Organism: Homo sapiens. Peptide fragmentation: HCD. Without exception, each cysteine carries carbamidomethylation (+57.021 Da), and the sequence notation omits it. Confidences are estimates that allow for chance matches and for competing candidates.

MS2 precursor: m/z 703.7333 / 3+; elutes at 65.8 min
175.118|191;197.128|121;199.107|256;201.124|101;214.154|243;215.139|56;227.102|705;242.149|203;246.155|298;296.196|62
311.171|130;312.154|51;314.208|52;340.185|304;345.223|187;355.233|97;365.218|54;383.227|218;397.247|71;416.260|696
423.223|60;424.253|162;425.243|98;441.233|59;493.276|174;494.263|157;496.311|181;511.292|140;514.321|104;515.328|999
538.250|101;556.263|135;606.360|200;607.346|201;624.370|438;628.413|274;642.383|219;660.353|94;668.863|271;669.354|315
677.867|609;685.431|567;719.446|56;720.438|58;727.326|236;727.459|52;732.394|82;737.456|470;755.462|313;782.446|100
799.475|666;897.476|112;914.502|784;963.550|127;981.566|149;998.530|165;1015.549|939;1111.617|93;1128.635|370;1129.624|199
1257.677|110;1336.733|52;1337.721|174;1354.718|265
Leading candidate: QLSLSLLPELTDNGLVAVAR 99%
Calculated monoisotopic mass: 2108.1841 Da
Mass error: -2.9 ppm
Precursor neutral mass: 2108.178 Da
Residues whose order the peaks leave open: Q1-L2, S3-L6
Fragment assignments:
175.118	y1
246.155	y2
345.223	y3
416.260	y4
515.328	y5
628.413	y6
685.431	y7
799.475	y8
914.502	y9
1015.549	y10
1128.635	y11
1257.677	y12
1354.718	y13
677.867	y13(2+)
242.149	b2
642.383	b6
755.462	b7
981.566	b9
782.446	y8-NH3
897.476	y9-NH3
998.530	y10-NH3
668.863	y13-H2O(2+)
669.354	y13-NH3(2+)
311.171	b3-H2O
312.154	b3-NH3
424.253	b4-H2O
624.370	b6-H2O
737.456	b7-H2O
963.550	b9-H2O
214.154	a2
197.128	internal-LT-H2O
199.107	internal-PE-CO
201.124	internal-LS
215.139	internal-LT
227.102	internal-PE
296.196	internal-LSL-H2O
314.208	internal-LSL
340.185	internal-LPE
441.233	internal-PELT
556.263	internal-PELTD